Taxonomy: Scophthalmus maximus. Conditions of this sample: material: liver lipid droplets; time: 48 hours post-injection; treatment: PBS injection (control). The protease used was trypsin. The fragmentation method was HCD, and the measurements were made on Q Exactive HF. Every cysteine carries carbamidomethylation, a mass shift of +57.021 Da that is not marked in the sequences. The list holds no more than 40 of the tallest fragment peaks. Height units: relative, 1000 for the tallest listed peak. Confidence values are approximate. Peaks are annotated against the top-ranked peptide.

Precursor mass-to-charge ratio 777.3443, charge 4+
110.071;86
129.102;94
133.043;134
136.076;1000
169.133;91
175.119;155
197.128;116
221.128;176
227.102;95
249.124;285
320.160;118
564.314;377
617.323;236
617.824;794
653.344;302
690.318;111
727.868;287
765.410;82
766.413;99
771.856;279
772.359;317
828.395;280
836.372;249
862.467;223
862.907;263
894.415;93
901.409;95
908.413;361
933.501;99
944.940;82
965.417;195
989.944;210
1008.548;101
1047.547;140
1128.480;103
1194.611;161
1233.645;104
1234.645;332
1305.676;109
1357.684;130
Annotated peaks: 175.119 [y(1)], 836.372 [y(6)], 965.417 [y(7)], 1128.480 [y(8)], 690.318 [b(12)++], 771.856 [b(13)++], 828.395 [b(14)++], 908.413 [b(15)++], 989.944 [b(16)++], 564.314 [b(5)-NH3], 110.071 [immonium H], 133.043 [immonium C(cam)], 136.076 [immonium Y], 772.359 [b(13)++ M+1]
Assignment: RVPDLTECVHGDYLCYYEAEM[+15.9949]QWR
Confidence: strong, 90%
Modified residues: oxidation on M21 | Chemical formula: C135H196N36O43S3 | Matched intensity: 45% | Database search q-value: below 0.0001 | Species: Scophthalmus maximus | Order not shown by the fragments: R1-D12, A19-W23